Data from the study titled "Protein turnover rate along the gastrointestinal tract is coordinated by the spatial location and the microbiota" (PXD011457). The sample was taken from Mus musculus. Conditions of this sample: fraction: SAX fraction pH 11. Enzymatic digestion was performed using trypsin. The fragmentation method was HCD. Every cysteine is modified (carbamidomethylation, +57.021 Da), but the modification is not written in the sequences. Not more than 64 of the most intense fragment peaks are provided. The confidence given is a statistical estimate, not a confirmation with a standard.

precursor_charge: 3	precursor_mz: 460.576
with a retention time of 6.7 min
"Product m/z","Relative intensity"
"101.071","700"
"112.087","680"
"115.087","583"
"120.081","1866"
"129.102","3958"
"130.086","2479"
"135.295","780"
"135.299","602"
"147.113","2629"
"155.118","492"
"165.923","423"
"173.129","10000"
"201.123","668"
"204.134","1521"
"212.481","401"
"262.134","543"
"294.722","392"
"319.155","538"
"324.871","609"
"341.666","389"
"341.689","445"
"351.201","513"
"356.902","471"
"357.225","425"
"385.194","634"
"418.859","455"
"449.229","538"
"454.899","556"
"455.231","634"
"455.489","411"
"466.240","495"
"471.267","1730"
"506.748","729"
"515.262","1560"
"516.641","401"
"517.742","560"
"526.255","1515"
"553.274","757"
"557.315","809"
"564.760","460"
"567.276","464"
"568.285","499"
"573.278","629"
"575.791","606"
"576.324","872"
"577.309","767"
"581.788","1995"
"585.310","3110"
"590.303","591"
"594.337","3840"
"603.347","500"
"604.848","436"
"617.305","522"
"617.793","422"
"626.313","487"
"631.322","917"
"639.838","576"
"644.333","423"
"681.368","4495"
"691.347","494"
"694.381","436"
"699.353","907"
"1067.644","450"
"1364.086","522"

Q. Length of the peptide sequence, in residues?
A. Residue count: 12.

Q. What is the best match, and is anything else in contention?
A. TVRNNNSSRFGK (almost certain)

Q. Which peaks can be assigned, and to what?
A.
- Imm-R-17, 112.087
- Imm-F, 120.081
- y1-18, 129.102
- y1-17, 130.086
- y1, 147.113
- a2, 173.129
- b2, 201.123
- y2, 204.134
- b6-17^2, 341.666
- y3, 351.201
- b3, 357.225
- internal-RNN, 385.194
- prec-17^3, 454.899
- y8^2, 455.231
- b4, 471.267
- b9-17^2, 506.748
- b9^2, 515.262
- a5, 557.315
- b5-17, 568.285
- y5-18, 576.324
- y5-17, 577.309
- y10-17^2, 581.788
- b5, 585.310
- y10^2, 590.303
- y5, 594.337
- b11^2, 617.305
- y11-17^2, 631.322
- y11^2, 639.838
- y6, 681.368
- b6, 699.353